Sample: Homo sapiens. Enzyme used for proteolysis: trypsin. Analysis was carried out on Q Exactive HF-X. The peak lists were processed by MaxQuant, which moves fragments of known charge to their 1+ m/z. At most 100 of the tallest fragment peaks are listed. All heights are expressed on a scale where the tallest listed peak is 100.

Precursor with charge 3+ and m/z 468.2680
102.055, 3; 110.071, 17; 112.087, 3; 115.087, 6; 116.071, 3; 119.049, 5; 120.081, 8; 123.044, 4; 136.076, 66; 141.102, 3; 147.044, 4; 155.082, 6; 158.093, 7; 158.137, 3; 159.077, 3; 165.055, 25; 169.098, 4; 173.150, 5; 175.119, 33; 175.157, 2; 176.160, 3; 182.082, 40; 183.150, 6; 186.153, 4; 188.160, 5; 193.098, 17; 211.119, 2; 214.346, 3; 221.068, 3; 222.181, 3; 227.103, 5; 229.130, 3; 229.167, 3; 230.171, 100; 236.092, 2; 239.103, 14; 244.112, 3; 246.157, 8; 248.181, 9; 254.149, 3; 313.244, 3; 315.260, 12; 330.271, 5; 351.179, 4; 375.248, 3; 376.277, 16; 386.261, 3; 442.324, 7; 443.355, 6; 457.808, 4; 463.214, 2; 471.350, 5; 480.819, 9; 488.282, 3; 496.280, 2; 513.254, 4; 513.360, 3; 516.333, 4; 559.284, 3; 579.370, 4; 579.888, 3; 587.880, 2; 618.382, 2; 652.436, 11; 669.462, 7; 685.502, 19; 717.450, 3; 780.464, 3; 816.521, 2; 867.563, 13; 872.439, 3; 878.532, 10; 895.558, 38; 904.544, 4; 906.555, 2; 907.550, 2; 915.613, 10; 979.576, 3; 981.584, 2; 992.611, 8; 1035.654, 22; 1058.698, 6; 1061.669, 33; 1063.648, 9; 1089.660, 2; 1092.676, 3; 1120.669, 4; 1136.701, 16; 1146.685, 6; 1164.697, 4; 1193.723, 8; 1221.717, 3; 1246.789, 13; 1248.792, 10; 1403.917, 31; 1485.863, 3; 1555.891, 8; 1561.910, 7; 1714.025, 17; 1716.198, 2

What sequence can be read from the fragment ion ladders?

Precursor: m/z 468.2680; charge: 3+; neutral mass: 1401.782 Da.

b ladder, read from the N-terminal end, beginning with a proton (1.007):
b2 442.324: +441.317 = perhaps L/I + V, after taking off the terminal +229.16 (order unknown)
b3 513.360: +71.036 = A
b4 669.462: +156.102 = R
b6 895.558: +226.096 = perhaps E + P (order unknown)
b7 992.611: +97.053 = P
b8 1063.648: +71.037 = A
b9 1164.697: +101.049 = T
b10 1221.717: +57.020 = G
MH+ minus water minus the last b ion: 163.06 = Y

Reading, N- to C-terminus: {441.317}AR{226.096}PATGY (unresolved stretches are given as masses).

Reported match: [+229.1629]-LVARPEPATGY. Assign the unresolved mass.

Gap 441.317 -> [+229.1629]-LV (441.315)
Gap 226.096 -> PE (226.095)
The whole peptide comes to 1401.782 Da, against 1401.782 measured.

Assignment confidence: 0.99
Fragment annotation: 102.055 -> imm. E | 112.087 -> imm. R-17 | 136.076 -> imm. Y | 182.082 -> y1 | 230.171 -> tag ion | 239.103 -> y2 | 315.260 -> a1 | 375.248 -> b5-17^2 | 442.324 -> b2 | 513.360 -> b3 | 652.436 -> b4-17 | 669.462 -> b4 | 867.563 -> a6 | 878.532 -> b6-17 | 895.558 -> b6 | 992.611 -> b7 | 1035.654 -> a8 | 1063.648 -> b8 | 1136.701 -> a9 | 1146.685 -> b9-18 | 1164.697 -> b9 | 1193.723 -> a10 | 1221.717 -> b10